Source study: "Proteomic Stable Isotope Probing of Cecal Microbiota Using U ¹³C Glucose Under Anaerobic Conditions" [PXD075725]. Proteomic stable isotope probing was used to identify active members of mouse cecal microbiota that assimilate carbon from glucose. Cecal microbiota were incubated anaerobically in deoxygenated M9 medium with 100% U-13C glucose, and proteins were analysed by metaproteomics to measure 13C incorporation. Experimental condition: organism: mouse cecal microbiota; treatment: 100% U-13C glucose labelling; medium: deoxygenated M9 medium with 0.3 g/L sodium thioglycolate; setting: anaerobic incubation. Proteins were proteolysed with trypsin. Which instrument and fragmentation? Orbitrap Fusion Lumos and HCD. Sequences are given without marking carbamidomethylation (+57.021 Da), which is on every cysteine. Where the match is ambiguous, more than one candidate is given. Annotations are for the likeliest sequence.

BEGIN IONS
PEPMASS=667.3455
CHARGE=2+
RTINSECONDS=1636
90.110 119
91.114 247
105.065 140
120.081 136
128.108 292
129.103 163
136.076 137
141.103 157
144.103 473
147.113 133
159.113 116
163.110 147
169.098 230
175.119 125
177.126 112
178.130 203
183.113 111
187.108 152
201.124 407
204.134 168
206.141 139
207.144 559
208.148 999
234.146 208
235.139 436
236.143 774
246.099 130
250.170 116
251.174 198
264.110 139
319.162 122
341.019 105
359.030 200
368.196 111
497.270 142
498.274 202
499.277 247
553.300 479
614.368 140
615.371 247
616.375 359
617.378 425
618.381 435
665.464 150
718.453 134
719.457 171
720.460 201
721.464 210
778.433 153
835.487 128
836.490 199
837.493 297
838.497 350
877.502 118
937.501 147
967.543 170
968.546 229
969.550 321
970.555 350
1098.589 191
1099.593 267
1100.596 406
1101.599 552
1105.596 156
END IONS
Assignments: y1 (147.113), y2 (204.134), y3 (319.162), b2 (187.108), y1-H2O (129.103), b2-H2O (169.098), a2 (159.113)
Best hit: VSATEDSIIVDGK, fairly high, 90%
Molecular formula: C56H96N14O23 | Theoretical neutral mass: 1332.6773 Da | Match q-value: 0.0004 | Precursor neutral mass: 1332.676 Da | Order not fixed by the main ion series: V1-S2, A3-V10